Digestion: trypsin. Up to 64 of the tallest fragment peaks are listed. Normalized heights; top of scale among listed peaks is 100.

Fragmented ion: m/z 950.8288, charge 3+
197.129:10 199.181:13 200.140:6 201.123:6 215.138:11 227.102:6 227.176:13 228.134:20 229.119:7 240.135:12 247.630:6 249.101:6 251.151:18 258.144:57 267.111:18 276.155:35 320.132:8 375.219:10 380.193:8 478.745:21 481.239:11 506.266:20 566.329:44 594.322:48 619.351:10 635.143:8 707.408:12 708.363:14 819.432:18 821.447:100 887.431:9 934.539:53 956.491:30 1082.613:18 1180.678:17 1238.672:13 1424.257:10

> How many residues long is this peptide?
25 residues in total.

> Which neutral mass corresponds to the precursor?
The value is 2849.465 Da, the product of (m/z − 1.00728) and 3.

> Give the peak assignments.
821.447 = b7, 258.144 = y2-H2O, 934.539 = b8, 594.322 = b5, 566.329 = a5, 276.155 = y2, 956.491 = y8, 478.745 = y8^2, 506.266 = y4, 228.134 = internal LN, 267.111 = internal EH, 251.151 = internal HL, 819.432 = y7, 1180.678 = b10, 227.176 = b2, 199.181 = a2, 707.408 = b6, 481.239 = internal LTEH, 215.138 = internal LT, 197.129 = internal LT-H2O, 375.219 = y3, 619.351 = y5, 380.193 = internal EHL, 229.119 = internal VE, 249.101 = internal EH-H2O, 201.123 = internal VE-CO, 200.140 = internal LN-CO

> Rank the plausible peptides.
ILTEHLNIFVGLTDEAQHAEIMVEK
Match confidence: 0.99

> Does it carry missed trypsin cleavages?
None present.

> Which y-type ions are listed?
y2, y3, y4, y5, y7 and y8.

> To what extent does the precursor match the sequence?
Referenced to the computed m/z of 950.8284, the error is +0.4 ppm.